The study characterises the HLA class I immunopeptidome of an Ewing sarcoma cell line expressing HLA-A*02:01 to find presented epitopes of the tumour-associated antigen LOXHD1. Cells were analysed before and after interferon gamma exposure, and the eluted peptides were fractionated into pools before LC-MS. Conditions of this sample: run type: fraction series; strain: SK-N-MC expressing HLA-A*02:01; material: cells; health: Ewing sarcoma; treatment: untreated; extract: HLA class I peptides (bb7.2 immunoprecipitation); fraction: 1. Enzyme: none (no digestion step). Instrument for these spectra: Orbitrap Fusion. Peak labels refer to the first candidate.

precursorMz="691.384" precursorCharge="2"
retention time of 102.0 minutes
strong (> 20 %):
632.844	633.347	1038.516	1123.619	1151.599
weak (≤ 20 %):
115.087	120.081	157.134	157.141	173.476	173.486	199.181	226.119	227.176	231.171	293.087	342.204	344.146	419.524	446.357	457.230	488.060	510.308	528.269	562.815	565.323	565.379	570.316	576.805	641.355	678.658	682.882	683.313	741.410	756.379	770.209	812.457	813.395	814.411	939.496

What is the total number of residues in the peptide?
Residues: 13.

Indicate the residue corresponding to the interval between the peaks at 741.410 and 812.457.
Here the gap is 71.047, a match for alanine (A) with its residue mass of 71.037.

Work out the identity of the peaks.
* 199.18 = a2
* 226.12 = internal PQ
* 227.18 = b2
* 231.17 = y2
* 342.20 = b3
* 344.15 = internal IDD
* 457.23 = b4
* 570.32 = b5
* 641.36 = b6
* 741.41 = y7
* 756.38 = b7
* 812.46 = y8
* 813.40 = b8
* 1038.52 = b10
* 1151.60 = b11

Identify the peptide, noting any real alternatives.
- IIDDLADGPQILV [high]

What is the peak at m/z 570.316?
m/z 570.316 is b5: the first 5 residues (IIDDL), charge 1+.